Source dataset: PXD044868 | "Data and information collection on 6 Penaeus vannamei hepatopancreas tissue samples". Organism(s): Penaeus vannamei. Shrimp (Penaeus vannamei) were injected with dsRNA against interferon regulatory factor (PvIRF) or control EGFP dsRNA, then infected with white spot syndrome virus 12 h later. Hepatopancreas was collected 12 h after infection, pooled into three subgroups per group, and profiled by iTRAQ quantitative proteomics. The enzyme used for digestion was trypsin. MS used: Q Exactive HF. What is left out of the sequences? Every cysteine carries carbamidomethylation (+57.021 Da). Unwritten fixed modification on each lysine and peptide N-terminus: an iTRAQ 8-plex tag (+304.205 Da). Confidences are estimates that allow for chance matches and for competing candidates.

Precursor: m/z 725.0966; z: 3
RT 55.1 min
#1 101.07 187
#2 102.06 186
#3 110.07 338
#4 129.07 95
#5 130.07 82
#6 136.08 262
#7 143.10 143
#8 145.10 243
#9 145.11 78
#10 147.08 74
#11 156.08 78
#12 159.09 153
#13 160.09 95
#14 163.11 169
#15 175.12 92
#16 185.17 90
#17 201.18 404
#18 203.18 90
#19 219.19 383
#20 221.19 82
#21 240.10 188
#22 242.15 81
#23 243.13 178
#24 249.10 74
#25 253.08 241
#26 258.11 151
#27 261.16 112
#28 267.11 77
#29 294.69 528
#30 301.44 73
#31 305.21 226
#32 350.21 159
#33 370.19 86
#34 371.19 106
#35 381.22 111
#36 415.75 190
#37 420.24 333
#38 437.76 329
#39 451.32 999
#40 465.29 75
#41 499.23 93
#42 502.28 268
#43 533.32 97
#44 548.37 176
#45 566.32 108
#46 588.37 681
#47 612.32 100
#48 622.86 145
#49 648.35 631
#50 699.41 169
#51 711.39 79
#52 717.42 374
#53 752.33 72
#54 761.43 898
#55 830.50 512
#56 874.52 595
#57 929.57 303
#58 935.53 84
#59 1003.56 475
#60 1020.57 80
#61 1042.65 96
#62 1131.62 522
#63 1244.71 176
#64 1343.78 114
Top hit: DLDLLEQLVIEHK, near certain
Monoisotopic mass: 2172.2615 Da
Precursor mass error: +3.0 ppm
Explained intensity: 67%
Backbone bonds with an ion: 12 of 12
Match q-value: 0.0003
Protein's organism: Penaeus vannamei
Observed mass: 2172.268 Da
Peak assignments: {"y1": 451.32, "b4": 761.43, "y2": 588.37, "b3": 648.35, "b5": 874.52, "y2 2+": 294.69, "b7": 1131.62, "y4": 830.50, "b6": 1003.56, "y3": 717.42, "immonium H": 110.07, "b1": 420.24, "y5": 929.57, "whole tag": 305.21, "y4 2+": 415.75, "int(EQ-H2O)": 240.10, "immonium Q": 101.07, "immonium E": 102.06, "int(LE)": 243.13, "b8": 1244.71, "y3-H2O": 699.41, "y3-H2O 2+": 350.21, "int(EQ)": 258.11, "b9": 1343.78, "int(LEQ)": 371.19, "b2": 533.32, "y6": 1042.65, "int(QL)": 242.15, "int(EH)": 267.11, "y5 2+": 465.29, "int(EH-H2O)": 249.10}